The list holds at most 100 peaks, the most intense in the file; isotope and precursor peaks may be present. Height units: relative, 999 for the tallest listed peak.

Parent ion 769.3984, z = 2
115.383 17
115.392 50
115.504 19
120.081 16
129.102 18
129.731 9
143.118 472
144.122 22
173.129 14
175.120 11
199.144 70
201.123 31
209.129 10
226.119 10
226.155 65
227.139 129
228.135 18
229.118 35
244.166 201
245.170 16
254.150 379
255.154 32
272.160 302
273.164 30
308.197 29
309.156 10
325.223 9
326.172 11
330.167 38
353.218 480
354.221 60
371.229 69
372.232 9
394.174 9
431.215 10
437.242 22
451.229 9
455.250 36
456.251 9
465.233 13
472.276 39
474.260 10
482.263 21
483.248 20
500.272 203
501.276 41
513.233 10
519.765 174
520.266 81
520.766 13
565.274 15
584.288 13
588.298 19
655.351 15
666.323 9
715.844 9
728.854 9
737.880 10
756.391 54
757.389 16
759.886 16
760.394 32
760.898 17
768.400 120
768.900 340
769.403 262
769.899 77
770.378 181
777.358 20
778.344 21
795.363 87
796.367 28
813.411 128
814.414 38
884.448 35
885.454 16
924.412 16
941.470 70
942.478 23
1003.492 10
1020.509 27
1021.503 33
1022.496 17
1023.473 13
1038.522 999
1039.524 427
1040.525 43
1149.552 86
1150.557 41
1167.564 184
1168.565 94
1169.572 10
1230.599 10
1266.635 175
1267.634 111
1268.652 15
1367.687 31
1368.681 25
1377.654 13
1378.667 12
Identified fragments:
244.166 y2
474.260 y4
588.298 y5
756.391 y7
813.411 y8
884.448 y9
941.470 y10
1038.522 y11
519.765 y11++
1167.564 y12
584.288 y12++
1266.635 y13
1367.687 y14
272.160 b2
371.229 b3
500.272 b4
129.102 y1-H2O
226.155 y2-H2O
227.139 y2-NH3
1020.509 y11-H2O
1021.503 y11-NH3
1149.552 y12-H2O
254.150 b2-H2O
353.218 b3-H2O
482.263 b4-H2O
143.118 a1
472.276 a4
760.394 precursor-H2O++
173.129 int(TV-CO)
201.123 int(TV)
226.119 int(PGA)
229.118 int(VE)
326.172 int(VEP)
330.167 int(TVE)
451.229 int(PGAGPA)
513.233 int(PANTE)
144.122 a1 M+1
245.170 y2 M+1
255.154 b2-H2O M+1
273.164 b2 M+1
354.221 b3-H2O M+1
372.232 b3 M+1
501.276 b4 M+1
520.266 y11++ M+1
520.766 y11++ M+2
757.389 y7 M+1
760.898 precursor-H2O++ M+1
814.414 y8 M+1
885.454 y9 M+1
942.478 y10 M+1
1039.524 y11 M+1
1040.525 y11 M+2
1150.557 y12-H2O M+1
1168.565 y12 M+1
1169.572 y12 M+2
1267.634 y13 M+1
1368.681 y14 M+1
Sequences that fit: {"[Carbamidomethyl]-LTVEPGAGPANTEPK": "likely"}
Precursor neutral mass: 1536.782 Da

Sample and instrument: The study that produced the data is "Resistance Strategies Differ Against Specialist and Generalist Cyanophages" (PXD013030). Sample details: organism: Synechococcus; treatment: cyanophage infection. The peptides come from proteins digested with trypsin. Setup: Q Exactive, HCD.